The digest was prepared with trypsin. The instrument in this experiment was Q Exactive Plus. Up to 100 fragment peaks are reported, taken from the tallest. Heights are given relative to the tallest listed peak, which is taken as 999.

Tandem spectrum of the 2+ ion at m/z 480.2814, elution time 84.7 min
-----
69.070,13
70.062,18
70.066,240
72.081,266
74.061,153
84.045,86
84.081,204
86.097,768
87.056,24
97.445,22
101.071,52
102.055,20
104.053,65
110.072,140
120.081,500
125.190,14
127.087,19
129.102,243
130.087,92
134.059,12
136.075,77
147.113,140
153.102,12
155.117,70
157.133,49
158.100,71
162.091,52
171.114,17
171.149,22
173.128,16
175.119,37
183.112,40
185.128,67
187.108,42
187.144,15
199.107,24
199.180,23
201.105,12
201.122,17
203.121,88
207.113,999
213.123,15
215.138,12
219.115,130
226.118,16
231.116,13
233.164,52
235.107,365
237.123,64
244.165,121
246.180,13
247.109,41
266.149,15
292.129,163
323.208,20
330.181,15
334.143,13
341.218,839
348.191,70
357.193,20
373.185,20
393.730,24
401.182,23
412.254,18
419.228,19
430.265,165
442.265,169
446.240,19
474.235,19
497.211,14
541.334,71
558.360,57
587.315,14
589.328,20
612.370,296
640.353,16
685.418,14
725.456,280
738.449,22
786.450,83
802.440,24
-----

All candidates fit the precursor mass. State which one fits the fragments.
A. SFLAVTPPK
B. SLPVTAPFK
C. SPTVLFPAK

SFLAVTPPK, candidate A. Totals of matched b and y ions: 10 for A, 2 for B and 1 for C.

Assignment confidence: 0.99
Fragment annotation:
70.066,Imm-P
72.081,Imm-V
74.061,Imm-T
84.081,Imm-K-NH3
86.097,Imm-L/I
120.081,Imm-F
129.102,y1-H2O
130.087,y1-NH3
147.113,y1
157.133,internal LA-CO
171.114,internal AV
173.128,internal VT-CO
183.112,internal VT-H2O
185.128,internal LA
199.107,internal TP
201.122,internal VT
207.113,a2
213.123,y4-NH3²⁺
235.107,b2
244.165,y2
323.208,y3-H2O
330.181,b3-H2O
341.218,y3
348.191,b3
419.228,b4
442.265,y4
541.334,y5
612.370,y6
725.456,y7